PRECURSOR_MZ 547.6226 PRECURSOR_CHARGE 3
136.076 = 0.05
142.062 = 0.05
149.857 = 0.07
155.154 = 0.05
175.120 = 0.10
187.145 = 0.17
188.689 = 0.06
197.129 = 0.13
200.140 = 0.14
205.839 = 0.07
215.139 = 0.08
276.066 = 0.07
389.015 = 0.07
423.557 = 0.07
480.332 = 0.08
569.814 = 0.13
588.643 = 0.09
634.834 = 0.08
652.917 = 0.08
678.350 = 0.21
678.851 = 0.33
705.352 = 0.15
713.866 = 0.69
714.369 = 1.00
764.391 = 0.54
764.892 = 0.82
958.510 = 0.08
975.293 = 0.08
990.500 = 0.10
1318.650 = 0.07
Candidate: ITASMAHNREELLR
Confidence: fairly confident, 90%
Modifications: none | Elemental formula: C68H117N23O22S | Error: -0.3 ppm | Backbone bonds with an ion: 5 of 13 | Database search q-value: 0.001 | Measured neutral mass: 1639.846 Da | Residues the ladder does not order: M5-L13
Fragment annotation:
y1: 175.120
a2: 187.145
b2-H2O: 197.129
b2: 215.139
y10 2+: 634.834
y11 2+: 678.350
y11 2+ M+1: 678.851
y12-NH3 2+: 705.352
y12 2+: 713.866
y12 2+ M+1: 714.369
y13 2+: 764.391
y13 2+ M+1: 764.892

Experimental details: Protein digestion was performed with trypsin. For these measurements the instrument was Orbitrap Fusion Lumos.